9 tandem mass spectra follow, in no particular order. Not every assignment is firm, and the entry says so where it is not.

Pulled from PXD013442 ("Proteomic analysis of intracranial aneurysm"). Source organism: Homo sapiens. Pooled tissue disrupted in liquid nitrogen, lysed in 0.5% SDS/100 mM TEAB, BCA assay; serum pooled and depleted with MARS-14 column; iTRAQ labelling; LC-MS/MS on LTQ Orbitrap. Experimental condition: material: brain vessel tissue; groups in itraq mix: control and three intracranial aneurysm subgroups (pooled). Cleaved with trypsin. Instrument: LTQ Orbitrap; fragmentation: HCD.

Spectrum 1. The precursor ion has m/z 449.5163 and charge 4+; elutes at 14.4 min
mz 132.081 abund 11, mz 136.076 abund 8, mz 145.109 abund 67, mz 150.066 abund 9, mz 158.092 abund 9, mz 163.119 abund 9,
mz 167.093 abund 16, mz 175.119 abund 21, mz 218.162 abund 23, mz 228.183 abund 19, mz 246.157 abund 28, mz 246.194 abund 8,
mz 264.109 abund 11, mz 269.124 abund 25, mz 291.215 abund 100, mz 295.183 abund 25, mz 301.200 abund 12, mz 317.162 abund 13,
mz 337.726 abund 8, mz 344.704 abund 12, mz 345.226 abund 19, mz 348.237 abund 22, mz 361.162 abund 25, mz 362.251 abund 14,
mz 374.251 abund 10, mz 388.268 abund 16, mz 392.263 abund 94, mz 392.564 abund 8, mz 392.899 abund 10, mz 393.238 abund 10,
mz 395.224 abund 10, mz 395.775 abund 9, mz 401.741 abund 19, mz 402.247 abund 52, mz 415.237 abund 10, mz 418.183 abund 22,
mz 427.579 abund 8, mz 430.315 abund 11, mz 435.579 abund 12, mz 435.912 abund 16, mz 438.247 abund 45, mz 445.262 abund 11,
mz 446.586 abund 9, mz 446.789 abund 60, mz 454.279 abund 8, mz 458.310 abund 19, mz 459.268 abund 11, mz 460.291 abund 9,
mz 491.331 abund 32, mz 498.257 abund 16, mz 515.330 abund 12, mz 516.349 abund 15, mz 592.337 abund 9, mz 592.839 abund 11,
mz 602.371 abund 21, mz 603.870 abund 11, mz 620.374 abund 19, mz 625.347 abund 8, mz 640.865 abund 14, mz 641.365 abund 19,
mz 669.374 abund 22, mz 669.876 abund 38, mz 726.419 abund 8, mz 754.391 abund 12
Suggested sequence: [iTRAQ4plex]-TVIGPD[Dehydrated]GHK[iTRAQ4plex]EVTK[iTRAQ4plex] - very likely, 85%
Assignments:
291.215,y1
392.263,y2
145.109,intact tag
446.789,y5++
402.247,K[iTRAQ4plex]E internal
491.331,y3
246.157,b1
218.162,a1
669.374,y10++
345.226,b2
620.374,y4
458.310,b3
641.365,y9++ 13C
435.912,b10+++ 13C
640.865,y9++
515.330,b4
435.579,b10+++
430.315,a3
445.262,parent-NH3++++
592.839,y8++ 13C
392.899,b9+++ 13C
395.224,y8+++
374.251,y2-H2O
446.586,y10+++
592.337,y8++
392.564,b9+++
427.579,y9+++

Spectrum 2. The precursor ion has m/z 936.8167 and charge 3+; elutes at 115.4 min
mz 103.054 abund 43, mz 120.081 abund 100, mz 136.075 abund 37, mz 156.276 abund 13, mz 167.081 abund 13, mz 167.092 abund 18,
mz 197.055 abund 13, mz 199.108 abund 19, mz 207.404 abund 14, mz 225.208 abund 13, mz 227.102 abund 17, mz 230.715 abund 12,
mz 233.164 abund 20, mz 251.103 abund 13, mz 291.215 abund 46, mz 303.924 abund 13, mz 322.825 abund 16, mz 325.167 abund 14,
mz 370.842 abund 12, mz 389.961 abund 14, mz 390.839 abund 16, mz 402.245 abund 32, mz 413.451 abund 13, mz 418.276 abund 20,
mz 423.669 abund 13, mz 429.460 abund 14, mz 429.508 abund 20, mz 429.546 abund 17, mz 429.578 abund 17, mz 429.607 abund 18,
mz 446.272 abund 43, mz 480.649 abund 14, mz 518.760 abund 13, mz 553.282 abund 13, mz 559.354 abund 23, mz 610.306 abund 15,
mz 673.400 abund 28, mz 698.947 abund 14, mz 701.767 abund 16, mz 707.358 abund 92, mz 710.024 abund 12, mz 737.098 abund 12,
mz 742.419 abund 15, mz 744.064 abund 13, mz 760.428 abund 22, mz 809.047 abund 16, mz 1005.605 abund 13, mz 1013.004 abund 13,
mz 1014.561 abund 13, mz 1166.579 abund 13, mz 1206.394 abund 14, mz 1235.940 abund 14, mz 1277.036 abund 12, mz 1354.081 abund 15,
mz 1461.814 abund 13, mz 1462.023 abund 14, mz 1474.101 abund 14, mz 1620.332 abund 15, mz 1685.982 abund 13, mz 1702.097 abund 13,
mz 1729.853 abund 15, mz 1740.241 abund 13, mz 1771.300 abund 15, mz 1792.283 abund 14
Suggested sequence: [iTRAQ4plex]-STLINSLFLTDLYSPEYPGPSH[Carbamidomethyl]R - long shot, 35%
Assignments:
120.081,F immonium
707.358,y6
446.272,b3
136.075,Y immonium
673.400,b5
559.354,b4
760.428,b6
418.276,a3
742.419,b6-H2O
610.306,y5
553.282,y4

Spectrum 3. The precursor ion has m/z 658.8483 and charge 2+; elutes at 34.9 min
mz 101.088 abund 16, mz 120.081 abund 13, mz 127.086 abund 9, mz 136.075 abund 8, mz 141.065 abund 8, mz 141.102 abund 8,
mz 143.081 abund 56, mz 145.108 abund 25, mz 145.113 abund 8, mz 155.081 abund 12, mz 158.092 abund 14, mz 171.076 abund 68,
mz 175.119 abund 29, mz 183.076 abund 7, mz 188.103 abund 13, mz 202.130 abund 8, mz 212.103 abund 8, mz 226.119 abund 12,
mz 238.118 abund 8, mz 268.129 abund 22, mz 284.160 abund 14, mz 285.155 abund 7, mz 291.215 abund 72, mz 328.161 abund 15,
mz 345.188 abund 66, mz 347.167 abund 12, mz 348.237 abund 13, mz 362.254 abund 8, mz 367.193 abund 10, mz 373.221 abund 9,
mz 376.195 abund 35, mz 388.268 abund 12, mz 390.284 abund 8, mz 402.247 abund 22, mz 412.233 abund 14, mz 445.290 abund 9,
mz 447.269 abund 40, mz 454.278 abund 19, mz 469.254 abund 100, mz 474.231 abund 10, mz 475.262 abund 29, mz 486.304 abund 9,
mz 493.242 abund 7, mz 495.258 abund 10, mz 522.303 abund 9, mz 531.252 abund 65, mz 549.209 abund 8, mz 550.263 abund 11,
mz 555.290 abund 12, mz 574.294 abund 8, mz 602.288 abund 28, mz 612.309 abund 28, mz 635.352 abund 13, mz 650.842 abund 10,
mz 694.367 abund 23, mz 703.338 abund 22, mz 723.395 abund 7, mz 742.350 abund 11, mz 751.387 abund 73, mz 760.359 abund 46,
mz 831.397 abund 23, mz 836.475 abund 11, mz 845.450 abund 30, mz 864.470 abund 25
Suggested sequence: [iTRAQ4plex]-VELQELND[Carbamidomethyl]R - toss-up, 40%
Assignments:
175.119,y1
145.108,intact tag
831.397,y6
703.338,y5
158.092,y1-NH3
347.167,y2
486.304,b3
373.221,b2
574.294,y4

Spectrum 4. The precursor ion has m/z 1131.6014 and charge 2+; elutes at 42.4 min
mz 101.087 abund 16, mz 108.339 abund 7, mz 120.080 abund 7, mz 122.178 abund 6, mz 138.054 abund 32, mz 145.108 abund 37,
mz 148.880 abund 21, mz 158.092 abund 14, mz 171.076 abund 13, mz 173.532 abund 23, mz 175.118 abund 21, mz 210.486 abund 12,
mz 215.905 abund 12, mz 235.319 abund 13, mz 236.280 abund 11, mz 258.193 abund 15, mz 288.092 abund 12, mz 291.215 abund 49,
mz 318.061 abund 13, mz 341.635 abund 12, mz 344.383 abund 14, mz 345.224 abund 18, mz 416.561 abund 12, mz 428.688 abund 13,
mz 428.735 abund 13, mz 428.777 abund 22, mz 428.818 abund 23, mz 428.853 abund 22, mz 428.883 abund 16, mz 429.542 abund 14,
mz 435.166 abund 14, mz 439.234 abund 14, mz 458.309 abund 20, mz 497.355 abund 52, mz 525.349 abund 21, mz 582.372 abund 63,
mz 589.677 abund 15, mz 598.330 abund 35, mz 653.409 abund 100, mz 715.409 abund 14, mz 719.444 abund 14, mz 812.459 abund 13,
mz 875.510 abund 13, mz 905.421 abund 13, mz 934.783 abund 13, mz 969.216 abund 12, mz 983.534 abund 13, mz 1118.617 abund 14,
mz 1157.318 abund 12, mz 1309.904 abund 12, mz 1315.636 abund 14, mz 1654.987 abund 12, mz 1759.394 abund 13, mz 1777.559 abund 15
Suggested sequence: [iTRAQ4plex]-LGPLGAP[Oxidation]GEDGRP[Oxidation]GPP[Oxidation]GSIGIR - long shot, 35%
Assignments:
653.409,b6
582.372,b5
497.355,a4
145.108,intact tag
598.330,y12++
525.349,b4
175.118,y1
458.309,y4
345.224,y3
258.193,b1
158.092,y1-NH3
715.409,y7
812.459,y8

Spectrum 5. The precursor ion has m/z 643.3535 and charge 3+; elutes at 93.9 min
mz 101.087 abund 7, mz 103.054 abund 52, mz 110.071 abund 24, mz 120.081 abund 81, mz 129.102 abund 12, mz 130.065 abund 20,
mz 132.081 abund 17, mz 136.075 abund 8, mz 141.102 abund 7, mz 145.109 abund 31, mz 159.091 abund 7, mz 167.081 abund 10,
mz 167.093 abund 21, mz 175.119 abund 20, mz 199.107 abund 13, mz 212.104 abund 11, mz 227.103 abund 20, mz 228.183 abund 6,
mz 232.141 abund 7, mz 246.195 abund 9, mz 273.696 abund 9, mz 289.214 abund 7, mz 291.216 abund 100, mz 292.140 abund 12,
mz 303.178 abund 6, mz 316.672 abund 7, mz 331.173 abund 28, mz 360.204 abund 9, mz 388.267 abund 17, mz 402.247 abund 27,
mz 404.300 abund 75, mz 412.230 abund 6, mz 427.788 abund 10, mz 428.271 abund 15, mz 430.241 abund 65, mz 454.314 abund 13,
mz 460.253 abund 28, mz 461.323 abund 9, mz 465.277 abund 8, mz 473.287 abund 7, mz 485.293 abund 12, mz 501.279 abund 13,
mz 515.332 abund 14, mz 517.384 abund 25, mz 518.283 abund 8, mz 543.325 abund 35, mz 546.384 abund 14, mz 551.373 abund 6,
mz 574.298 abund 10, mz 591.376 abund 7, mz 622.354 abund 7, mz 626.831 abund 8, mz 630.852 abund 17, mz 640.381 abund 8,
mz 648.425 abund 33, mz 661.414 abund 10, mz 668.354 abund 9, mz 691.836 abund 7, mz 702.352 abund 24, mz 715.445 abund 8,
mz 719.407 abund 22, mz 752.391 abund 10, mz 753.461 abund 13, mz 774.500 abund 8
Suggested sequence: [iTRAQ4plex]-SLN[Deamidated]NQFASFIDK[iTRAQ4plex]VR - very likely, 85%
Assignments:
120.081,F immonium
145.109,intact tag
460.253,b3
702.352,b5
175.119,y1
546.384,y3
661.414,y4
574.298,b4
273.696,y3++
774.500,y5
232.141,b1

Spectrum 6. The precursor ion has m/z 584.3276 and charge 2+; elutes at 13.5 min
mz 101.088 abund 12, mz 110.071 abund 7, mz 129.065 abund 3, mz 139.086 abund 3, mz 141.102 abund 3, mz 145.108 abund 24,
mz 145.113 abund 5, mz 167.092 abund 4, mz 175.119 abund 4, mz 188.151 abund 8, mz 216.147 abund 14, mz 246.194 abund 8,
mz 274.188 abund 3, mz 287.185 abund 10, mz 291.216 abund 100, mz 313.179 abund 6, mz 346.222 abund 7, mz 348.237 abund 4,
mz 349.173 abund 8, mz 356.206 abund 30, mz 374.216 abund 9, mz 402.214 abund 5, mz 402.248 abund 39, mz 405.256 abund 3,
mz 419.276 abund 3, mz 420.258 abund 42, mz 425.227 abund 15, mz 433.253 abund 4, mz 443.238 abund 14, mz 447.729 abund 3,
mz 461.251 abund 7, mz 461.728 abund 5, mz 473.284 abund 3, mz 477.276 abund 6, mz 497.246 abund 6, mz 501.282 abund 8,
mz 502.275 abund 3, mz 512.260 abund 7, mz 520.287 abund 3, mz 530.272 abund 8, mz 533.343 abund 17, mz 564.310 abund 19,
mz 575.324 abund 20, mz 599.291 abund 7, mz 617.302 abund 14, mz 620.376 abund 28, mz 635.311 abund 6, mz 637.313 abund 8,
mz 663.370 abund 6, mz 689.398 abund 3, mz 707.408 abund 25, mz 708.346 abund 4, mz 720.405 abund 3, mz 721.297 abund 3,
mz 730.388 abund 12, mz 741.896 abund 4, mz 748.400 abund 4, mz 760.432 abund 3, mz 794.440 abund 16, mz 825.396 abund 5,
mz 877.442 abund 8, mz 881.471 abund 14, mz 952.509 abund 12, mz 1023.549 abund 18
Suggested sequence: [iTRAQ4plex]-AASSSSLEK[iTRAQ4plex] - near certain, 99%
Assignments:
291.216,y1
420.258,y2
402.248,y2-H2O
356.206,b3-H2O
620.376,y4
707.408,y5
145.108,intact tag
575.324,parent-H2O++
533.343,y3
794.440,y6
216.147,b1
617.302,b6-H2O
443.238,b4-H2O
881.471,y7
730.388,b7-H2O
952.509,y8
287.185,b2
374.216,b3
188.151,a1
530.272,b5-H2O
877.442,b8
346.222,a3
461.251,b4
635.311,b6
433.253,a4
748.400,b7
720.405,a7
274.188,y1-NH3
689.398,y5-H2O

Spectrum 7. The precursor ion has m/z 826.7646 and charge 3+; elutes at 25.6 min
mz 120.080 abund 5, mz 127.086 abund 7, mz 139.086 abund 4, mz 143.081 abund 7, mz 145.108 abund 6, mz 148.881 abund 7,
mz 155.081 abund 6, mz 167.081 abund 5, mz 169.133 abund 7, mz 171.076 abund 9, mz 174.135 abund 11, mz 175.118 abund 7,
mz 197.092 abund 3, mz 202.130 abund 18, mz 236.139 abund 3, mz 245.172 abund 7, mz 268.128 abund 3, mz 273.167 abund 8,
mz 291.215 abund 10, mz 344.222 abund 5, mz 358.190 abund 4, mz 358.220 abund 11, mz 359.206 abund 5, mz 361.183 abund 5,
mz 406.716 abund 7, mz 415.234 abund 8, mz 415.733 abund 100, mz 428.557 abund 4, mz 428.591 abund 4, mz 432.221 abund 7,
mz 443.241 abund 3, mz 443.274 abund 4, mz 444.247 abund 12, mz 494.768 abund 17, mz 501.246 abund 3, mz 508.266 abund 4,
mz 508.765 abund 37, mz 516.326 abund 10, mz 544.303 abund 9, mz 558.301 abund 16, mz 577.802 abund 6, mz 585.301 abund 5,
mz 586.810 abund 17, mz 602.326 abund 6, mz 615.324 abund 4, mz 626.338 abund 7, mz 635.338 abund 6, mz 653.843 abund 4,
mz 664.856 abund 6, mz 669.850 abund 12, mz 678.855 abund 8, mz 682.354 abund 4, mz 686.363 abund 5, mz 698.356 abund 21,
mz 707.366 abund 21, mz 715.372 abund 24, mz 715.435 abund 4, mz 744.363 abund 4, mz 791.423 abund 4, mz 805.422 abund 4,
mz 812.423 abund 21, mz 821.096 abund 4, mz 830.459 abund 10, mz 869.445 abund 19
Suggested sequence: [iTRAQ4plex]-GAP[Oxidation]GK[iTRAQ4plex]DGEVGPSGPVGPP[Oxidation]GLAGER - likely, 75%
Assignments:
415.733,b6++
508.765,b8++
715.372,y7
812.423,y8
707.366,b13++
869.445,y9
202.130,b1
586.810,b10++
558.301,b9++
669.850,b12-H2O++
444.247,b7++
358.220,b5++
174.135,a1
830.459,b6
171.076,P[Oxidation]G internal
678.855,b12++
273.167,b2
175.118,y1
143.081,P[Oxidation]G-CO internal
432.221,y4
406.716,y8++
245.172,a2
127.086,GP-CO internal
626.338,b11-H2O++
145.108,intact tag
577.802,b10-H2O++
602.326,y6
635.338,b11++
155.081,GP internal
585.301,y6-NH3
361.183,y3
682.354,y15++
443.274,P[Oxidation]GK[iTRAQ4plex] internal
358.190,y7++
653.843,y14++
805.422,b15++
715.435,b5
744.363,P[Oxidation]GK[iTRAQ4plex]DGE internal
821.096,parent-NH3+++
615.324,P[Oxidation]GK[iTRAQ4plex]DG internal
443.241,b4
268.128,GPP[Oxidation] internal

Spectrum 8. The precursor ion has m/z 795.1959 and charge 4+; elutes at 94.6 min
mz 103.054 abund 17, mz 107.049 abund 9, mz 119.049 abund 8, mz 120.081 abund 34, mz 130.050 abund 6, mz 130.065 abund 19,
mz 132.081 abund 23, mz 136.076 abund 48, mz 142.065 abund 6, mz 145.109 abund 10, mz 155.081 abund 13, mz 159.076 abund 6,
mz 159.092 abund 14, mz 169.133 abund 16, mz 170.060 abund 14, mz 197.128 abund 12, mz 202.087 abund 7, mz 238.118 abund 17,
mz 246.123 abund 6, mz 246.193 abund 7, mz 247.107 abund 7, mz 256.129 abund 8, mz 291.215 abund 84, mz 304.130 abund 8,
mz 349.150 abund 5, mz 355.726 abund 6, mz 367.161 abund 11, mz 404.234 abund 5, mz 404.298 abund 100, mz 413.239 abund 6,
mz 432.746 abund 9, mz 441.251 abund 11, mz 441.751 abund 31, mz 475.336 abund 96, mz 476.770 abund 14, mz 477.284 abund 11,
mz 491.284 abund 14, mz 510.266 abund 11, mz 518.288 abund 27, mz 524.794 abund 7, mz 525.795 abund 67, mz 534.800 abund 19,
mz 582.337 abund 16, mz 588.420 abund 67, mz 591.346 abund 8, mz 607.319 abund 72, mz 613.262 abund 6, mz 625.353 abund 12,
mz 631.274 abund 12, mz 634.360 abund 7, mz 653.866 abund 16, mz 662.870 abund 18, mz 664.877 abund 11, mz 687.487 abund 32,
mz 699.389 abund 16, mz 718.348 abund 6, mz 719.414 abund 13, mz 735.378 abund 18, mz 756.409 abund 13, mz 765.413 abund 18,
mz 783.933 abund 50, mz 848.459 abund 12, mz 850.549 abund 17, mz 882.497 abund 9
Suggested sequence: [iTRAQ4plex]-PRPGVTEATITGLEPGTEYTIYVIALK[iTRAQ4plex] - very likely, 90%
Assignments:
404.298,y2
475.336,y3
291.215,y1
588.420,y4
783.933,b14++
136.076,Y immonium
687.487,y5
518.288,b9-H2O++
662.870,b12++
238.118,PGT-H2O internal
850.549,y6
653.866,b12-H2O++
476.770,b8++
719.414,b13++
155.081,PG internal
625.353,b11-H2O++
441.251,b7++
145.109,intact tag
256.129,PGT internal
634.360,b11++
159.076,TG internal

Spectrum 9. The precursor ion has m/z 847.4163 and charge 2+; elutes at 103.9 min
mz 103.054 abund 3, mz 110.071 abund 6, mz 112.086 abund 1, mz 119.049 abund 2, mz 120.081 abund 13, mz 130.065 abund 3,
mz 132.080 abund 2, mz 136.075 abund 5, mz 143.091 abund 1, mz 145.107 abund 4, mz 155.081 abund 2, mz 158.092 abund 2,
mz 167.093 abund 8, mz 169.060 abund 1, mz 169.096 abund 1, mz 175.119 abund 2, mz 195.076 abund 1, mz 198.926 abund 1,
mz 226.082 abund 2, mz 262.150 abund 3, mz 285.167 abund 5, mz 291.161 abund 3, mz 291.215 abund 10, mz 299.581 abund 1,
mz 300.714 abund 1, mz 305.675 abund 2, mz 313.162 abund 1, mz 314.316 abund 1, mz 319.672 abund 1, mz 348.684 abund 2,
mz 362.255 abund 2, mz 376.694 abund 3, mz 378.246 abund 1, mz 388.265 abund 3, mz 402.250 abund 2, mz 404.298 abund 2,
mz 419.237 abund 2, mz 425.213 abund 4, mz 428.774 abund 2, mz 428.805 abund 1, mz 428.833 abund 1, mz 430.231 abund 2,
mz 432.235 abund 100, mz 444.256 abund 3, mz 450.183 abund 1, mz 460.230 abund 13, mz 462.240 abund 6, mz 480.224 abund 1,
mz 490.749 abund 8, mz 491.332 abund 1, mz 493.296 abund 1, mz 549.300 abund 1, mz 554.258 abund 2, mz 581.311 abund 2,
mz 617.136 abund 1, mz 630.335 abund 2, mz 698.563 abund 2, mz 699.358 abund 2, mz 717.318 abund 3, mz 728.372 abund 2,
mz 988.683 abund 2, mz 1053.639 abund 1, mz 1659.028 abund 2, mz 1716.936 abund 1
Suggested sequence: [iTRAQ4plex]-D[Dehydrated]AFLGSFLYEYSR - very likely, 90%
Assignments:
432.235,a3
460.230,b3
120.081,F immonium
136.075,Y immonium
285.167,a2
145.107,intact tag
425.213,y3
262.150,y2
717.318,y5
158.092,y1-NH3
630.335,b5
699.358,b6-H2O
175.119,y1
554.258,y4
112.086,R-NH3 immonium
313.162,b2